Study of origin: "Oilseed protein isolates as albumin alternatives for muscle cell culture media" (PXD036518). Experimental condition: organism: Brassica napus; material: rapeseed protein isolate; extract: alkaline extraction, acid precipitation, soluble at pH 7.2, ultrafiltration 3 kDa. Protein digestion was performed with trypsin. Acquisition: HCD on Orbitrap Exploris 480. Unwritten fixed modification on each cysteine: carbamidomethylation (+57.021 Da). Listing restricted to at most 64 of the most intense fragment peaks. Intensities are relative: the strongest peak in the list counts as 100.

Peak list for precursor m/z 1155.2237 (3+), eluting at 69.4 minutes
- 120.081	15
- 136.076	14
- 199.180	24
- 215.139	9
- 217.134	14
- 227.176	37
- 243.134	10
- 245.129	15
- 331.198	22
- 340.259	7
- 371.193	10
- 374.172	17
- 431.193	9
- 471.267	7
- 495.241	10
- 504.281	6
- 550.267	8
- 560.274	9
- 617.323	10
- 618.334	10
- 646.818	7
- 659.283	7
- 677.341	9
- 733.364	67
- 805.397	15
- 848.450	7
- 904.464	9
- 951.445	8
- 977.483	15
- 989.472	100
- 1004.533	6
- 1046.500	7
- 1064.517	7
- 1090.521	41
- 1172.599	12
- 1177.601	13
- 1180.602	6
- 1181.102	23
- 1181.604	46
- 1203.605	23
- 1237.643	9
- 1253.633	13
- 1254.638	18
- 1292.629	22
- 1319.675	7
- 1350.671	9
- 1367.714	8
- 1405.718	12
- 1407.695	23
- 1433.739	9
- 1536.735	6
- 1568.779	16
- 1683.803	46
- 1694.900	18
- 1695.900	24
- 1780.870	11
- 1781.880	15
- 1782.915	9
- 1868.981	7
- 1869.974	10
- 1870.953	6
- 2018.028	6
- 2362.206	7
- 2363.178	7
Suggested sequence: RTNVFDPFSLDLYDPFEGFLTPSGMTNAPSK [firm]
Calculated mass: 3462.6442 Da | Precursor mass error: +1.5 ppm | Intensity explained: 59% | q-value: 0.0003 | Protein match: (rape) hypothetical protein (DARMORV10_A06P20970.1, A0A816SWR0) | Position in protein: 12-42 | Species: Brassica napus | Residues the ladder does not order: R1-V4, P7-F8, P22-M25, T26-A28, P29-K31
Fragment annotation:
- 120.081	15 imm F
- 136.076	14 imm Y
- 199.180	24 n/a
- 215.139	9 internal LT
- 217.134	14 internal PF-CO
- 227.176	37 n/a
- 243.134	10 n/a
- 245.129	15 internal PF
- 331.198	22 y3
- 340.259	7 n/a
- 371.193	10 n/a
- 374.172	17 internal PFE
- 431.193	9 internal PFEG
- 471.267	7 b4
- 495.241	10 y10++
- 504.281	6 n/a
- 550.267	8 n/a
- 560.274	9 internal PFSLD
- 617.323	10 y6
- 618.334	10 b5
- 646.818	7 b11++
- 659.283	7 n/a
- 677.341	9 n/a
- 733.364	67 b6
- 805.397	15 n/a
- 848.450	7 n/a
- 904.464	9 n/a
- 951.445	8 n/a
- 977.483	15 b8
- 989.472	100 y10
- 1004.533	6 n/a
- 1046.500	7 b9-H2O
- 1064.517	7 b9
- 1090.521	41 y11
- 1172.599	12 n/a
- 1177.601	13 b10
- 1180.602	6 n/a
- 1181.102	23 n/a
- 1181.604	46 n/a
- 1203.605	23 y12
- 1237.643	9 n/a
- 1253.633	13 n/a
- 1254.638	18 n/a
- 1292.629	22 b11
- 1319.675	7 n/a
- 1350.671	9 y13
- 1367.714	8 n/a
- 1405.718	12 b12
- 1407.695	23 y14
- 1433.739	9 n/a
- 1536.735	6 y15
- 1568.779	16 b13
- 1683.803	46 b14
- 1694.900	18 n/a
- 1695.900	24 n/a
- 1780.870	11 b15
- 1781.880	15 b15 M+1
- 1782.915	9 n/a
- 1868.981	7 n/a
- 1869.974	10 n/a
- 1870.953	6 n/a
- 2018.028	6 n/a
- 2362.206	7 n/a
- 2363.178	7 n/a